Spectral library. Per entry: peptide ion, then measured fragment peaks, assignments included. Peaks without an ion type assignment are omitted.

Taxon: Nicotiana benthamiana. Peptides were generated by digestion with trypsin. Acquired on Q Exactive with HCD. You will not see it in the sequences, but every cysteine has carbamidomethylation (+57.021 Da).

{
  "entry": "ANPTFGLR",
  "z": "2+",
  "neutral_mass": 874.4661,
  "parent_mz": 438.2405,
  "x": [158.092, 169.061, 175.119, 186.087, 266.115, 288.203, 328.198, 345.224, 345.700, 475.267, 492.293, 593.340, 672.382, 690.393],
  "intensity": [1185, 2096, 3286, 1995, 272, 421, 252, 1781, 3655, 269, 4683, 5352, 953, 10000],
  "annotation": ["a2", "b2-NH3", "y1", "b2", "b3-NH3", "y2", "y3-NH3", "y3", "y6(2+)", "y4-NH3", "y4", "y5", "y6-H2O", "y6"]
}
Estimated confidence: confident